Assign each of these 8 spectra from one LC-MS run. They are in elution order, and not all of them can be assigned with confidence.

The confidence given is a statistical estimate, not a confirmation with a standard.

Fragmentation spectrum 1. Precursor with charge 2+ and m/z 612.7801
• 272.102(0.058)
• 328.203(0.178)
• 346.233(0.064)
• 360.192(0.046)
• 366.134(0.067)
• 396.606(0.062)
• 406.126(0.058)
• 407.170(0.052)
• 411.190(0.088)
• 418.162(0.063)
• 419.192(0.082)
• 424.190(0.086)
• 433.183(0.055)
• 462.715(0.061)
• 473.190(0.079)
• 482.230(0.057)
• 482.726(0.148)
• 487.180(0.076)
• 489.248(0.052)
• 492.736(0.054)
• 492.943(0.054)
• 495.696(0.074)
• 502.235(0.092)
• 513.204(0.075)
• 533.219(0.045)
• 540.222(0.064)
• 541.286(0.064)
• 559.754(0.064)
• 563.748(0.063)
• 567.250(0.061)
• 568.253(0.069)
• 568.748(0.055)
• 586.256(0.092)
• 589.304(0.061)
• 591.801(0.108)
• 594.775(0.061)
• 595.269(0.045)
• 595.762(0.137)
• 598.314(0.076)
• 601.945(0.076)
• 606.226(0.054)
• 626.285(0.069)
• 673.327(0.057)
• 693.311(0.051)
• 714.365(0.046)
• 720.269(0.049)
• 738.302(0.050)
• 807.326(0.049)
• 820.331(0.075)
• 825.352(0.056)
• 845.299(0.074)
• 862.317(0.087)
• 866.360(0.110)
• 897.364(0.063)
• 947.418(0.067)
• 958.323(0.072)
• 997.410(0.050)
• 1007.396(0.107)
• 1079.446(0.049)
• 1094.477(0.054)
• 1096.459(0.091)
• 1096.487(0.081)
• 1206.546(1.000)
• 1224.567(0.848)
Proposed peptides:
* KAQAEGQQVGNA, carrying an aluminium ion in place of three protons (+23.958 Da) at an undetermined site - 90%
Protein match: Protein-export protein SecB (secB, B8GW20)
Peak identities: 328.203 [b3] | 482.726 [b9(2+)] | 1007.396 [y10-H2O] | 502.235 [b10-H2O(2+)] | 1096.459 [y11] | 424.190 [b8-H2O(2+)] | 568.253 [b11(2+)] | 947.418 [b9-NH3] | 559.754 [b11-NH3(2+)] | 897.364 [y9] | 673.327 [y7] | 433.183 [b8(2+)] | 1079.446 [y11-NH3] | 360.192 [y4]

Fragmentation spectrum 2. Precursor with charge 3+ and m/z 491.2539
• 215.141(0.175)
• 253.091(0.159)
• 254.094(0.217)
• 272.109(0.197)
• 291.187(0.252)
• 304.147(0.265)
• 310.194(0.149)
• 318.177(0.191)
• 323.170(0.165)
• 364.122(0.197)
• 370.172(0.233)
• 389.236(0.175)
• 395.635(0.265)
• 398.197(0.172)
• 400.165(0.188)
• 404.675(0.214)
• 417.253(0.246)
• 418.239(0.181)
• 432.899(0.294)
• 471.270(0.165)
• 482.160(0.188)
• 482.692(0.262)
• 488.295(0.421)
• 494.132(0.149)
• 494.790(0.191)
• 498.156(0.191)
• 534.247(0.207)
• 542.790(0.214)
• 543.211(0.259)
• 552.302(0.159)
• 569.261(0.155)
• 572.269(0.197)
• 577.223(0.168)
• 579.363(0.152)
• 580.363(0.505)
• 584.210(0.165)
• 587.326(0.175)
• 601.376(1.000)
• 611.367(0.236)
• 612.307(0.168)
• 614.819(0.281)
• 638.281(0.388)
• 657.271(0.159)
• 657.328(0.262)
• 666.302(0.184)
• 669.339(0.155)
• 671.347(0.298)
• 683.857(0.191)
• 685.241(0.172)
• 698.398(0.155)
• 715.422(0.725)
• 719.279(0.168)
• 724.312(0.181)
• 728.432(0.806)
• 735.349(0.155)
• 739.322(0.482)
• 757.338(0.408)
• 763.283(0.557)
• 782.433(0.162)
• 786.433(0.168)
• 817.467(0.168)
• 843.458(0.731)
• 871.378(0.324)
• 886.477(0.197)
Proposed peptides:
* DATTDGLT[-18.0106]NLANRK - 10%
* DAT[-18.0106]TDGLTNLANRK - 10%
* DATT[-18.0106]DGLTNLANRK - 10%
* D[-18.0106]ATTDGLTNLANRK - 5%
Same sequence; the site is what is uncertain.
Peak identities (top candidate): 601.376 [y5] | 715.422 [y6] | 739.322 [b8-H2O] | 488.295 [y4] | 757.338 [b8] | 871.378 [b9] | 543.211 [b6-H2O] | 417.253 [y3] | 471.270 [y4-NH3] | 698.398 [y6-NH3]

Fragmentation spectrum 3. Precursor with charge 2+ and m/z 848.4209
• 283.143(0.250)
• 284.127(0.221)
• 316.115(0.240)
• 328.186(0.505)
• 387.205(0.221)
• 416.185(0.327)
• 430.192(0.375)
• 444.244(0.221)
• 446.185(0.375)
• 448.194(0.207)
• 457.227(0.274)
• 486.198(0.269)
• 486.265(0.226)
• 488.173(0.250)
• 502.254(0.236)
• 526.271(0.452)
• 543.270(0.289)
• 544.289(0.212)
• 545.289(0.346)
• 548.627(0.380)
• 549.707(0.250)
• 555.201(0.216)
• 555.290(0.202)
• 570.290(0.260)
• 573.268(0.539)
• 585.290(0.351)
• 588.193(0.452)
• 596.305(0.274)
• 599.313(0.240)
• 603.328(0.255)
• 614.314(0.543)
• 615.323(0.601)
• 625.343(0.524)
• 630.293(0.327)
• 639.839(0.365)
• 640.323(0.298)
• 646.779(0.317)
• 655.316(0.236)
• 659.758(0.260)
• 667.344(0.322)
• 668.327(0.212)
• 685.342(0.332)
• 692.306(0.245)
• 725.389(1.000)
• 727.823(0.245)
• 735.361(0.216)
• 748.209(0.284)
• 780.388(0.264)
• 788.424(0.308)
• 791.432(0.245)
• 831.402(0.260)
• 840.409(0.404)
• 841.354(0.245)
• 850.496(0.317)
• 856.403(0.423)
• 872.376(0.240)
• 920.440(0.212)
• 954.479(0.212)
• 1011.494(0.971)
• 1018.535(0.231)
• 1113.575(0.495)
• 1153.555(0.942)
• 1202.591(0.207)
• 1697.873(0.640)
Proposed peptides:
* AASEALAAGNDPAGLDPR - 90%
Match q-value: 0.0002
Protein match: Phosphatidylglycerophosphate synthase (CCNA_01217, A0A0H3C8X4)
Peak identities: 725.389 [y7] | 1011.494 [y10] | 1153.555 [y12] | 614.314 [b7] | 856.403 [b10] | 840.409 [y8] | 430.192 [b5] | 685.342 [b8] | 667.344 [b8-H2O] | 543.270 [b6] | 596.305 [b7-H2O] | 387.205 [y3] | 954.479 [y9]

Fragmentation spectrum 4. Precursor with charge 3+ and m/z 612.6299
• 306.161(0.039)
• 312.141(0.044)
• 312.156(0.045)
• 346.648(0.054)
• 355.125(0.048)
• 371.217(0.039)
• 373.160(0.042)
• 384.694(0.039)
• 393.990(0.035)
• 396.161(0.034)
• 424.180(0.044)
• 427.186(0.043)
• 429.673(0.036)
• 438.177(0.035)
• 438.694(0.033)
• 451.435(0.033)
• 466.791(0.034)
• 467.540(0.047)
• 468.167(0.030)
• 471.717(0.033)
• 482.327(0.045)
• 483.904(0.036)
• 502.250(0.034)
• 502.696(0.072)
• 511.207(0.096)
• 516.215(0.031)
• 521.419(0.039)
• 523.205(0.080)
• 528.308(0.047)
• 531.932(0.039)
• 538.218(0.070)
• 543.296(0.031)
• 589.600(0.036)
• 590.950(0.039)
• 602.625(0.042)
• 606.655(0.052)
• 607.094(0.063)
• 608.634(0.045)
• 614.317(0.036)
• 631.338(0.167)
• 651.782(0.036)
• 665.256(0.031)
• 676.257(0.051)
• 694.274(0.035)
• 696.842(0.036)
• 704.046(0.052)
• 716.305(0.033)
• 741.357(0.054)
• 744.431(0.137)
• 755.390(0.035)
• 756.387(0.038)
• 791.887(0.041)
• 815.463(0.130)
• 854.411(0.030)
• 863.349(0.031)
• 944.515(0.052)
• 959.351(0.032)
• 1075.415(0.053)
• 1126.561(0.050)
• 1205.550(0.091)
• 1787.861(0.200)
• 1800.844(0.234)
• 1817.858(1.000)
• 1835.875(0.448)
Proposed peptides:
* QDISPQQAEALNEQLK with an aluminium ion in place of three protons (+23.958 Da); the site is not settled - 40%
Peak identities: 1835.875 [precursor] | 631.338 [y5] | 744.431 [y6] | 815.463 [y7] | 1205.550 [b11] | 1075.415 [b10-NH3] | 427.186 [b4-NH3] | 614.317 [y5-NH3] | 696.842 [y12(2+)] | 854.411 [y15(2+)]

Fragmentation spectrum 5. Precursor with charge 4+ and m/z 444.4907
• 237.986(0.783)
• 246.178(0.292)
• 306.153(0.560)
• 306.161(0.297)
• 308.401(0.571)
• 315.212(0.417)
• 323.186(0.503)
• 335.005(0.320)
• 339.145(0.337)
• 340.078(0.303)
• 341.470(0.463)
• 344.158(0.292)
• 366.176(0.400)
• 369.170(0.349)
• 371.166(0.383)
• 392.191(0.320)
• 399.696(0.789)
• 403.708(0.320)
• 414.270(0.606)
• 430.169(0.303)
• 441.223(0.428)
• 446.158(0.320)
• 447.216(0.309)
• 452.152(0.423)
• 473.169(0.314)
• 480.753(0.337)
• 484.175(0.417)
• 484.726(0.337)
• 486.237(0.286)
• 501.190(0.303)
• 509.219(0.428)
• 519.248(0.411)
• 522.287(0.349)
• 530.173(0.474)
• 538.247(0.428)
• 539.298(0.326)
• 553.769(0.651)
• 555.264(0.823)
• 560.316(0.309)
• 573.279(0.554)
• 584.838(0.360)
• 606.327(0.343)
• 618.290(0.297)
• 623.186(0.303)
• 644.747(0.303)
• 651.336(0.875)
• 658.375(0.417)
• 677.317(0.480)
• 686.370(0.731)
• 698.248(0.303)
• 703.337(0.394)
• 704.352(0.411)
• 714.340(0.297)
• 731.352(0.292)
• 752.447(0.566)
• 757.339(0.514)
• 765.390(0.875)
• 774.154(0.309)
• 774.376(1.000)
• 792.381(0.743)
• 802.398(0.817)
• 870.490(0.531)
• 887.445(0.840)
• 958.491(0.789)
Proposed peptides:
* KGHYSLLAIDAPAPAVK plus an aluminium ion in place of three protons (+23.958 Da), site not determined - 90%
Protein match: Small ribosomal subunit protein bS6 (rpsF, B8GVN6)
Peak identities: 774.376 [y8-H2O] | 765.390 [b15(2+)] | 887.445 [y9-H2O] | 555.264 [b5-H2O] | 958.491 [y10-H2O] | 792.381 [y8] | 686.370 [b6] | 414.270 [y4] | 306.153 [b3-NH3] | 573.279 [b5] | 870.490 [b8] | 323.186 [b3] | 246.178 [y2] | 486.237 [b4]

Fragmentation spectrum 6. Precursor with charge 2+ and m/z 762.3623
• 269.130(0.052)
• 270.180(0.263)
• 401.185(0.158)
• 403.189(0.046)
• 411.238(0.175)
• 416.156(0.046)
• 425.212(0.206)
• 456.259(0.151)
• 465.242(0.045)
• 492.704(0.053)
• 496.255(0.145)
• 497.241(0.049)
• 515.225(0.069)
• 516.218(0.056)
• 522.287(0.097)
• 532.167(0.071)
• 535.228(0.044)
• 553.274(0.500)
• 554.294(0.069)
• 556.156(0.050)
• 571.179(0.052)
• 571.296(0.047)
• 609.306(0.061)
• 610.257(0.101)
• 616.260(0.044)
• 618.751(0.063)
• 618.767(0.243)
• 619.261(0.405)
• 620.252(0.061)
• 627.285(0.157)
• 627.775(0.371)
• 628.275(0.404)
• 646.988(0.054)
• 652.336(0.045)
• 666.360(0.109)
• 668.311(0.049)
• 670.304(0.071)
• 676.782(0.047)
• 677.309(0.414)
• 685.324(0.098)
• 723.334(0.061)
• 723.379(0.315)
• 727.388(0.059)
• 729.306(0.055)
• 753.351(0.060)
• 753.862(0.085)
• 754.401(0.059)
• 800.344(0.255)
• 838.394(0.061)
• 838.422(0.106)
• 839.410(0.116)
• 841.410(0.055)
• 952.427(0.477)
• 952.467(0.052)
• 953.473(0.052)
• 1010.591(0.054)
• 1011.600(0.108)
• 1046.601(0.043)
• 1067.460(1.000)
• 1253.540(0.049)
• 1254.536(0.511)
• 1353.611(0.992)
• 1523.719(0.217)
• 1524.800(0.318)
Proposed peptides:
* AVVWDN[+0.9840]DGLGASYR - 90%
* AVVWDNDGLGASYR at M+1 - 5%
A deamidated peptide is hard to tell from a heavier isotope of the unmodified one.
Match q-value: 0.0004
Protein match: Elongation factor G (fusA, B8H414)
Peak identities (top candidate): 1353.611 [y12] | 1254.536 [y11] | 553.274 [y5] | 677.309 [y12(2+)] | 619.261 [y11-NH3(2+)] | 628.275 [y11(2+)+i] | 627.775 [y11(2+)] | 723.379 [y7] | 270.180 [b3] | 618.767 [y11-H2O(2+)] | 1523.719 [precursor] | 425.212 [y3] | 401.185 [internal VWD] | 456.259 [b4] | 496.255 [y4] | 666.360 [y6] | 532.167 [internal WDN[+0.9840]D] | 838.394 [y8] | 753.351 [precursor-H2O(2+)] | 668.311 [b6-H2O] | 571.296 [b5]

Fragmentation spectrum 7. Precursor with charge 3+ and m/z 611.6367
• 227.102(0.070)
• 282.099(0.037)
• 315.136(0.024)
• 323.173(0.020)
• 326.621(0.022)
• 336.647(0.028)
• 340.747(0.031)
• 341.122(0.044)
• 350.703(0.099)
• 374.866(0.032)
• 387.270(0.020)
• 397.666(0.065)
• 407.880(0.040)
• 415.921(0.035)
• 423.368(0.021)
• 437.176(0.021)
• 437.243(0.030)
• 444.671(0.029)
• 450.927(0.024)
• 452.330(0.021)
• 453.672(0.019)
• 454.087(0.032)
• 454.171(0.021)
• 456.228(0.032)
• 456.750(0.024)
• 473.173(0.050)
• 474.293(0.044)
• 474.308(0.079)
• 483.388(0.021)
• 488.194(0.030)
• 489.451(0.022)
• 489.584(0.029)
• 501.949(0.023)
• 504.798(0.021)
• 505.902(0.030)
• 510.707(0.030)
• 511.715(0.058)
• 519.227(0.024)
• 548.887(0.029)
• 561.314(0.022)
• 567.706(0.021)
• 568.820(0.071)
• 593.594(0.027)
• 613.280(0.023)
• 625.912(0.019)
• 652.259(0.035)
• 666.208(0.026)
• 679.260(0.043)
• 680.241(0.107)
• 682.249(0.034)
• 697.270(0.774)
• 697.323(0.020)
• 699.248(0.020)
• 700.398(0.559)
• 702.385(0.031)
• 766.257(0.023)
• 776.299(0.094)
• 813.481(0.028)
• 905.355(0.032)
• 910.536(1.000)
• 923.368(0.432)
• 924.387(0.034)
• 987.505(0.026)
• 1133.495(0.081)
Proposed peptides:
* SHN[+0.9840]GWNPEPLPESVLR - 65%
* SHNGWN[+0.9840]PEPLPESVLR - 15%
Same sequence; the site is what is uncertain.
Protein match: Putative NADH dehydrogenase/NAD(P)H nitroreductase CCNA_00059 (CCNA_00059, B8GXF0)
Peak identities (top candidate): 910.536 [y8] | 697.270 [b6] | 700.398 [y6] | 923.368 [b8] | 680.241 [b6-NH3] | 350.703 [y6(2+)] | 776.299 [b7-H2O] | 1133.495 [b10] | 474.308 [y4] | 568.820 [y10(2+)] | 227.102 [internal PE] | 397.666 [b7(2+)] | 679.260 [b6-H2O] | 905.355 [b8-H2O] | 437.243 [internal PEPL] | 510.707 [b9(2+)] | 813.481 [y7] | 454.171 [b8-NH3(2+)+i] | 387.270 [y3] | 453.672 [b8-NH3(2+)]

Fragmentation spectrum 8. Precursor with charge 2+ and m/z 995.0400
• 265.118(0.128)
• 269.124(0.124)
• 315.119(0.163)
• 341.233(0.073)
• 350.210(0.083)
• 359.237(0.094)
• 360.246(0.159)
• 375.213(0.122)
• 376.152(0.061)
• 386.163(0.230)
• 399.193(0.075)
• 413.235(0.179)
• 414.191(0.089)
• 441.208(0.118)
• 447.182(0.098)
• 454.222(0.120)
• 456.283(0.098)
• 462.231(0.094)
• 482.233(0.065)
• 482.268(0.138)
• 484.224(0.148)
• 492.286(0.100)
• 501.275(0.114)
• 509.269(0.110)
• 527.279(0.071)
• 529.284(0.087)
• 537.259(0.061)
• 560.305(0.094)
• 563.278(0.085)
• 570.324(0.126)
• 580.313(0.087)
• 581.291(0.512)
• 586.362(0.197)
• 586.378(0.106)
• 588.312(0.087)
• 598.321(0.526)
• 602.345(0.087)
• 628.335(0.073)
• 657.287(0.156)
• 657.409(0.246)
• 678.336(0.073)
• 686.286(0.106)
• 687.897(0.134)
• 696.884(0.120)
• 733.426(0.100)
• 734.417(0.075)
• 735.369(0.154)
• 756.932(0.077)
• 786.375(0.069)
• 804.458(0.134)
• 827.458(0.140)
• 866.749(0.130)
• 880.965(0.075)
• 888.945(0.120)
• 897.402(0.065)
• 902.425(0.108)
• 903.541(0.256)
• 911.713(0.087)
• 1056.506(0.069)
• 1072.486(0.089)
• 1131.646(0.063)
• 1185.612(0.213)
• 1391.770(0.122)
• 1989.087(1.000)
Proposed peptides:
* LVAENAPYDLVFANILAR - 99%
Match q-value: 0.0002
Protein match: Ribosomal protein L11 methyltransferase (prmA, Q9A838)
Peak identities: 598.321 [b6] | 581.291 [b6-NH3] | 903.541 [y8] | 657.409 [y6] | 386.163 [internal AENA] | 1185.612 [b11] | 586.362 [y5] | 413.235 [b4] | 735.369 [internal PYDLVF] | 804.458 [y7] | 570.324 [a6] | 1391.770 [y12] | 888.945 [y16(2+)] | 509.269 [b5-H2O] | 447.182 [internal APYD] | 359.237 [y3] | 580.313 [b6-H2O] | 678.336 [b7-NH3] | 527.279 [b5] | 1131.646 [y10]

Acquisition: organism=Caulobacter vibrioides NA1000. Conditions of this sample: strain: NA1000; medium: PYE. Peptides were produced with trypsin as the protease. Tandem mass spectra were obtained on timsTOF Pro.